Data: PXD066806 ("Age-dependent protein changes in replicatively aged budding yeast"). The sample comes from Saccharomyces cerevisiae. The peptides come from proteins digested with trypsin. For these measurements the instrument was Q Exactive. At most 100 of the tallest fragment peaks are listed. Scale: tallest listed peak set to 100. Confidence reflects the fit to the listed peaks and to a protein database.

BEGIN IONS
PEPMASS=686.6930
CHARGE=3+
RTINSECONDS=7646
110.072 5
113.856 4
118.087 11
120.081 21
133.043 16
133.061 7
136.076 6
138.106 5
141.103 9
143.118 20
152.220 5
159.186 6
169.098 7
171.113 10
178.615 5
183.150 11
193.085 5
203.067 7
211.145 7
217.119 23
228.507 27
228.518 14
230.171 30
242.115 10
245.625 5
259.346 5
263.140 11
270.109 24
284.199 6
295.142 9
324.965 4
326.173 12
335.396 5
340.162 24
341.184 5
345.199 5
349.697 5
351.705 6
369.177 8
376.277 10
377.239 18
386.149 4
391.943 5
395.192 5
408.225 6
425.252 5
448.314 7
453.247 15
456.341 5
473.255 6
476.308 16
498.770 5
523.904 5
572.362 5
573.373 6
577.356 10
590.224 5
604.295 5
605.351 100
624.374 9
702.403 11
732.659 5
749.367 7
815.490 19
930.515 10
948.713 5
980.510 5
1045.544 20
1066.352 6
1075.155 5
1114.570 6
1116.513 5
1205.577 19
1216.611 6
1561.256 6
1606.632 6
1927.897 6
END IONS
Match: [+229.1629]-FVEPIDDC[+57.0215]PAGNIIGLV [99%]
Mods: a TMT 6/10/11-plex tag on the N-terminus and carbamidomethylation on C8
Molecular formula: C90[13C]4H149N20[15N]O28S
Precursor error: -6.5 ppm
Intensity explained: 46%
Bonds covered: 9 of 16
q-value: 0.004
Precursor neutral mass: 2057.057 Da
Termini: one end was not made by the enzyme
Order not shown by the fragments: P9-L16
Peaks accounted for: 605.35: b3, 230.17: cleaved tag, 340.16: int(PAGN), 120.08: Imm-F, 1045.54: b7, 1205.58: b8, 815.49: b5, 377.24: b1, 133.04: Imm-C(cam), 476.31: b2, 453.25: int(PAGNI), 326.17: int(VEP), 118.09: y1, 702.40: b4, 930.52: b6, 577.36: a3, 448.31: a2, 284.20: int(IIG), 386.15: int(C[+57.0215]PAG)